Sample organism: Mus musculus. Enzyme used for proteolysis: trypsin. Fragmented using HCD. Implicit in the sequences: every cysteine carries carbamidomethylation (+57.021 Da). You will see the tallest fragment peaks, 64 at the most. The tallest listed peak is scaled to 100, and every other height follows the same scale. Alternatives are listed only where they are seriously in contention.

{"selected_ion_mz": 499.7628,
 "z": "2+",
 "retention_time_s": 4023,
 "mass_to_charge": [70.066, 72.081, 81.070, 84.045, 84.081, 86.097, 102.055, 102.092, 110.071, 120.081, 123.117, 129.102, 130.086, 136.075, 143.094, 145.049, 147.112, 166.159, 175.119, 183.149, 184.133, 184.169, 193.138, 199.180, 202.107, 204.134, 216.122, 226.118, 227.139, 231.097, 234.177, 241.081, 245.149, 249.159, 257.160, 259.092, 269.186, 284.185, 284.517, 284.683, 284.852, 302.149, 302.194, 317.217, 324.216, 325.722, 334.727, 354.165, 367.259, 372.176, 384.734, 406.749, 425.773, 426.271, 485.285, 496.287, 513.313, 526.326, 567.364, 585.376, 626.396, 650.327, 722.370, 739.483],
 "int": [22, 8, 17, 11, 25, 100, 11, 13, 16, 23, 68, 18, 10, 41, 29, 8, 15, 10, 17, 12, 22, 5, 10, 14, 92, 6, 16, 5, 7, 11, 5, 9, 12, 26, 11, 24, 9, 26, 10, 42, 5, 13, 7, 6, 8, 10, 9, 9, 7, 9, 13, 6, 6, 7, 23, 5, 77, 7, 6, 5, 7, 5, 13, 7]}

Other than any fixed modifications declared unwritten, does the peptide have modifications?
None.

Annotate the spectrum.
147.112 -> y1 +K, 204.134 -> y2 +G, 317.217 -> y3 +L, 722.370 -> y6 +FEE, 129.102 -> y1-H2O, 130.086 -> y1-NH3, 249.159 -> a2, 84.045 -> imm(E-H2O), 84.081 -> imm(K-NH3), 86.097 -> imm(L/I), 102.055 -> imm(E), 120.081 -> imm(F), 136.075 -> imm(Y)

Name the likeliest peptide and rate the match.
LYFEELGK
P(correct): 99%
Could also be: -
Probable co-eluting peptide: EELIPQLR, 2+, precursor 499.29. Ions: 175.119 -> y1, 259.092 -> b2, 372.176 -> b3, 513.313 -> y4, 626.396 -> y5, 739.483 -> y6